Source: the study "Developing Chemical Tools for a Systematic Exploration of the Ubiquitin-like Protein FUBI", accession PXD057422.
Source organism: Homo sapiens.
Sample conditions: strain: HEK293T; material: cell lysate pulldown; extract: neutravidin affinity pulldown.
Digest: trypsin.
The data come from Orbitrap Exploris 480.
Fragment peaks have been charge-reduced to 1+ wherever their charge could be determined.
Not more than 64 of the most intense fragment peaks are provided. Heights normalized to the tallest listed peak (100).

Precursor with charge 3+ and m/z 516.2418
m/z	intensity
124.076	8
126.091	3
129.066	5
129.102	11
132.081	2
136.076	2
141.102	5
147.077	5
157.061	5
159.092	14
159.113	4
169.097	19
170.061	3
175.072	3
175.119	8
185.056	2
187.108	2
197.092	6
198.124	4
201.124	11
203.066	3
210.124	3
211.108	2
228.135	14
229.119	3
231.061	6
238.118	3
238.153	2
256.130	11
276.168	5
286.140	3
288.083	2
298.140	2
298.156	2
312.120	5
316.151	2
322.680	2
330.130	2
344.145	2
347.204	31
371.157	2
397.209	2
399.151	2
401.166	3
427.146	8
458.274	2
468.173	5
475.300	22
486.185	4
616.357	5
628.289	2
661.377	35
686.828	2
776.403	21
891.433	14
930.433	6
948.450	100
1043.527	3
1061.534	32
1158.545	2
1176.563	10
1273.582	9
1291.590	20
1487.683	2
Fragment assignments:
- y1, 175.119
- y2, 276.168
- y3, 347.204
- y4, 475.300
- y4^2, 238.153
- y5, 661.377
- y6, 776.403
- y7, 891.433
- y8, 948.450
- y9, 1061.534
- y10, 1176.563
- y11, 1273.582
- y12^2, 686.828
- b2, 175.072
- b4, 371.157
- b5, 486.185
- y4-17, 458.274
- y5-17^2, 322.680
- y8-18, 930.433
- y9-18, 1043.527
- y10-18, 1158.545
- y11-18^2, 628.289
- b2-18, 157.061
- b3-18, 256.130
- b5-18, 468.173
- a2, 147.077
- internal-SV-28, 159.113
- internal-VN(-nh3)-28, 169.097
- internal-SV, 187.108
- internal-VN(-nh3), 197.092
- internal-DI-28, 201.124
- internal-DD-28, 203.066
- internal-DI, 229.119
- internal-DD, 231.061
- internal-DIG, 286.140
- internal-GDD, 288.083
- internal-VN(-nh3)D, 312.120
- internal-SVN(-nh3)D, 399.151
- internal-DIGD, 401.166
- imm. W, 159.092
Candidates: {"SSVN(-nh3)DIGDDWKATR": 0.75}
Precursor neutral mass: 1545.704 Da